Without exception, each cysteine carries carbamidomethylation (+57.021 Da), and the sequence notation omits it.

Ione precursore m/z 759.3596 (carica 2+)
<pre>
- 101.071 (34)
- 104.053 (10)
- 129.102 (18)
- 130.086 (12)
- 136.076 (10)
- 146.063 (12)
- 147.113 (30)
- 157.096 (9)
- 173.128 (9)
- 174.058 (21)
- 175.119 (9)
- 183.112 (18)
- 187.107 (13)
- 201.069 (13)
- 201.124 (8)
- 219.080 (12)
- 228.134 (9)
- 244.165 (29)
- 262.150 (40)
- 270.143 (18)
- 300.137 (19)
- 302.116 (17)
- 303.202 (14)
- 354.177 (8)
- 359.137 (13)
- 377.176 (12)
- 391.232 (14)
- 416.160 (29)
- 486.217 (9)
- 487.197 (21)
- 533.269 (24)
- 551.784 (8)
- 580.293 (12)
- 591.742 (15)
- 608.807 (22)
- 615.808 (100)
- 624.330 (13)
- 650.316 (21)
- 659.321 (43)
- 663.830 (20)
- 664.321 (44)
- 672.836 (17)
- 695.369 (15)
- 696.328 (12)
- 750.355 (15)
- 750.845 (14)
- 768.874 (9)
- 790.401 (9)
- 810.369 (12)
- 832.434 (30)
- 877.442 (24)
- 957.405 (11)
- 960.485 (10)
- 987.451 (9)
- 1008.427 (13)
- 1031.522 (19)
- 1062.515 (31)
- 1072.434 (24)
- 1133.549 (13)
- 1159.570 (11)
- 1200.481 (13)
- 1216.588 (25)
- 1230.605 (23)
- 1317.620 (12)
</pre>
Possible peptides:
1. (+42.01)-MQGGAAQHASAYGVK	confident
Formula: C64H100N20O21S | Matched intensity: 44% | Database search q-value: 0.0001 | Measured neutral mass: 1516.705 Da
Fragment assignments: 101.071 -> immonium Q; 104.053 -> immonium M; 129.102 -> y1-H2O; 130.086 -> y1-NH3; 136.076 -> immonium Y; 146.063 -> a1; 147.113 -> y1; 174.058 -> b1; 302.116 -> b2; 303.202 -> y3; 359.137 -> b3; 416.160 -> b4; 487.197 -> b5; 551.784 -> y11²⁺; 580.293 -> y12²⁺; 608.807 -> y13²⁺; 624.330 -> y6; 663.830 -> y14-H2O²⁺; 664.321 -> y14-NH3²⁺; 672.836 -> y14²⁺; 695.369 -> y7; 750.355 -> precursor-H2O²⁺; 750.845 -> precursor-NH3²⁺; 832.434 -> y8; 960.485 -> y9; 1031.522 -> y10; 1159.570 -> y12; 1216.588 -> y13
Likely co-fragmented peptide: MSVQDM(+15.99)NYGVDSR, 2+, precursor 759.32. Ions: 175.119 -> y1; 219.080 -> b2; 262.150 -> y2; 377.176 -> y3; 533.269 -> y5; 696.328 -> y6; 810.369 -> y7; 957.405 -> y8; 1072.434 -> y9

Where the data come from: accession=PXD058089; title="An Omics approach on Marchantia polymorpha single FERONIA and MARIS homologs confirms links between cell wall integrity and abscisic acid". The sample under study is from Marchantia polymorpha. Enzyme used for proteolysis: trypsin. MS2 spectra: HCD, acquired on Q Exactive Plus.